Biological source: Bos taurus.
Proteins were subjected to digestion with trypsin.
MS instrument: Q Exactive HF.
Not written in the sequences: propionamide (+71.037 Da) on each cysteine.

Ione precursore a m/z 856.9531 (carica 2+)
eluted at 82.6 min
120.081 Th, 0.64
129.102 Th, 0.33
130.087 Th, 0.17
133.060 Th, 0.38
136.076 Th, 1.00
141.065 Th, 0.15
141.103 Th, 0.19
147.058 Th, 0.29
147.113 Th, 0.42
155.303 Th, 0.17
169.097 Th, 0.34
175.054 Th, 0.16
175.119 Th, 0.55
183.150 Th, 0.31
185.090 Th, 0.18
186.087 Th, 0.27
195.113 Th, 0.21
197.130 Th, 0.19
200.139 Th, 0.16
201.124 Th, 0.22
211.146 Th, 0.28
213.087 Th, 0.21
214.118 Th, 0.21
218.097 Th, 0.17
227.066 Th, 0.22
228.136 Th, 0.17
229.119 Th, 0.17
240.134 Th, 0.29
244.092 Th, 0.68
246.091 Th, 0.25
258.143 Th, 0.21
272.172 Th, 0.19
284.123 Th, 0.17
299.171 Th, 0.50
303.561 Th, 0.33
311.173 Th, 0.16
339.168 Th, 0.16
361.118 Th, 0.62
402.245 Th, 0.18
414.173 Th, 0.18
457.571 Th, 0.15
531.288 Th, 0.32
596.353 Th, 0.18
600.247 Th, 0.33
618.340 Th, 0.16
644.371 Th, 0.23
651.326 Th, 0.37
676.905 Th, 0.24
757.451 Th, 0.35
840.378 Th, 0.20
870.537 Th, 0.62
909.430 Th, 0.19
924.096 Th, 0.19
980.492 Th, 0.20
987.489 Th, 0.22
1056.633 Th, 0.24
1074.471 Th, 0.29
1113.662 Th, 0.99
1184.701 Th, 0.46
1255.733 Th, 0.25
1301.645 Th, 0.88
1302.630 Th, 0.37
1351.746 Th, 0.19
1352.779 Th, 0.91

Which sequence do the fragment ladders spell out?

At charge 2+, a precursor m/z of 856.9531 gives a neutral mass of 1711.892 Da.

The y-ion series, read from the C-terminus, with a start of 19.018 (water plus a proton):
y1 175.119: +156.101 = R
y3 402.245: +227.126 = a gap that fits A + R, or L/I + N, or Q + V (order open)
y4 531.288: +129.043 = E
y5 644.371: +113.083 = L/I
y6 757.451: +113.080 = L/I
y7 870.537: +113.086 = L/I
y? 1056.633: +186.096 = a gap that fits W, or S + V (order open)
y? 1113.662: +57.029 = G
y? 1184.701: +71.039 = A
y? 1255.733: +71.032 = A
y? 1352.779: +97.046 = P
Last y ion to MH+: 360.12 = a gap that fits C(+71.04) + W (order open)

In the b series, reading runs from the N-terminus and begins at a proton (1.007):
b2 246.091: +245.084 = a gap that fits A + C(+71.04), or M + N (order open)
b3 361.118: +115.027 = D
b? 600.247: +239.129 = a stretch that the mass alone does not identify

Result: [245.084]DPAAG[186.096]LLLE[227.126]R, incomplete where a mass is shown. Leu and Ile weigh the same, so both are written L.

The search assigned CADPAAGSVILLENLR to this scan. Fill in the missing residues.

The gap of 245.084 is C[Propionamide]A, calculated 245.083.
The gap of 186.096 is SV, calculated 186.100.
The gap of 227.126 is NL, calculated 227.127.
Peptide mass: 1711.893 Da (calculated).

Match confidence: 99%
Ions assigned: y10 1113.662, y13 1352.779, b3 361.118, y7 870.537, y1 175.119, y11 1184.701, y6 757.451, b6 600.247, y4 531.288, a1 147.058, internal-PAA 240.134, y12 1255.733, b2 246.091, y13++ 676.905, y9 1056.633, y5 644.371, y3 402.245, a2 218.097, internal-ADP 284.123